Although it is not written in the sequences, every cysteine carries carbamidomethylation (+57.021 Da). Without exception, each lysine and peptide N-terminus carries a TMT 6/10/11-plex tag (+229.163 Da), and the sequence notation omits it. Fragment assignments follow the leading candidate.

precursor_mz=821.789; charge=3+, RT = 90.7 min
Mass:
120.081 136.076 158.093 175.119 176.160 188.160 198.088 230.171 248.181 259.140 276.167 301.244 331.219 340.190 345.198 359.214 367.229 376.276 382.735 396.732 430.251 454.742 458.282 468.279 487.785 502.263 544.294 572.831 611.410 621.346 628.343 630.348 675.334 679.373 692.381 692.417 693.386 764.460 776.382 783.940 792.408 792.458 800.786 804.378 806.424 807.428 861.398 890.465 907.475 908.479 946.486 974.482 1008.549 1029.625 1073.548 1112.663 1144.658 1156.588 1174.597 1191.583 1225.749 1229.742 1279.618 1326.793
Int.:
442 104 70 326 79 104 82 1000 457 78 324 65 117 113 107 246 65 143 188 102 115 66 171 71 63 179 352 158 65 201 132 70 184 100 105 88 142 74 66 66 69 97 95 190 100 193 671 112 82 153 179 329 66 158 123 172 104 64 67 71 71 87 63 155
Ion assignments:
y1 +R: 175.119
y2 +T: 276.167
y4 +PE: 502.263
y7 +GLK: 1029.625
b1 +E: 359.214
b2 +A: 430.251
b3 +N: 544.294
b4 +M: 675.334
b5 +E: 804.378
b6 +G: 861.398
b7 +I: 974.482
b8 +V: 1073.548
b9 +T: 1174.597
y1-NH3: 158.093
y2-NH3: 259.140
y8-CH4SO: 1112.663
y9-CH4SO: 1225.749
y10-CH4SO: 1326.793
y16-H2O++: 1008.549
b9-H2O: 1156.588
a1: 331.219
a5: 776.382
a7: 946.486
whole tag: 230.171
Candidates, best first: {"EANMEGIVTIM(ox)GLKPETR": "near certain"}
Chemical formula: C100[13C]8H185N25[15N]2O33S2; Explained intensity: 52%; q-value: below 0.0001; From protein: Neural cell adhesion molecule 1 (Ncam1, P13595); Position in protein: 555-572; Residues whose order the peaks leave open: I10-M11, G12-K14, P15-E16
Another precursor seems to contribute: DLYANTVLSGGTTM(ox)YPGIADR, charge 3, m/z 820.75; its peaks: b2 458.282, b3 621.346, y6 628.343, b4 692.381, b5 806.424, b6 907.475

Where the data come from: The sample was sourced from Mus musculus. Mouse model of Parkinson disease expressing A53T alpha-synuclein was compared with the same model carrying a mild mitochondrial protein import clogger (Ant1 mutant). Detergent-insoluble fractions of spinal cord were analysed by TMT proteomics to find co-aggregating mitochondrial proteins. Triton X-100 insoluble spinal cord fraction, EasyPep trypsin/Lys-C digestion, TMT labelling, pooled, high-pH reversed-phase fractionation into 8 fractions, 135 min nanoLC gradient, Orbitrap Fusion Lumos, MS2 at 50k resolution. Recorded for this sample: material: spinal cord, Triton X-100 insoluble fraction; extract: 0.5% Triton X-100 insoluble fraction. Digestion was done with trypsin. The instrument in this experiment was Orbitrap Fusion Lumos.